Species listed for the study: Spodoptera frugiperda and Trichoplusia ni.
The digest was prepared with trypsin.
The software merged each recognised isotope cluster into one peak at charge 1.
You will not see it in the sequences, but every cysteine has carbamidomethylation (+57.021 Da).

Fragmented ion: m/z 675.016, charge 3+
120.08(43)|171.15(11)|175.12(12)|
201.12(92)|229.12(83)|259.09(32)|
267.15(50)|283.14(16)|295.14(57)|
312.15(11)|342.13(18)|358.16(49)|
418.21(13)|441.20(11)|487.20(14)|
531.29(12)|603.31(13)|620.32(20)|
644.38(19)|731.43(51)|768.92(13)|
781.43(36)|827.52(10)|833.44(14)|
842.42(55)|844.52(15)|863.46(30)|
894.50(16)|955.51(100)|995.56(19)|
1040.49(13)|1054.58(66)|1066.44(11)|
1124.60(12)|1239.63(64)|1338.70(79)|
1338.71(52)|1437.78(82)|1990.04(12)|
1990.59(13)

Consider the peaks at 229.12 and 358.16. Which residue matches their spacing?
That is a gap of 129.04, so it matches glutamate (E) (residue mass 129.04).

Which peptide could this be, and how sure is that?
VEEEVVVDETLHLLQDR (0.99)

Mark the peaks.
{"y1": 175.12, "a2": 201.12, "b2": 229.12, "int EE": 259.09, "b3": 358.16, "y3": 418.21, "b4": 487.20, "y4": 531.29, "y10²⁺": 620.32, "y5": 644.38, "y13²⁺": 768.92, "y6": 781.43, "y14²⁺": 833.44, "y7": 894.50, "y8": 995.56, "y9": 1124.60, "y10": 1239.63, "y11": 1338.70, "y12": 1437.78}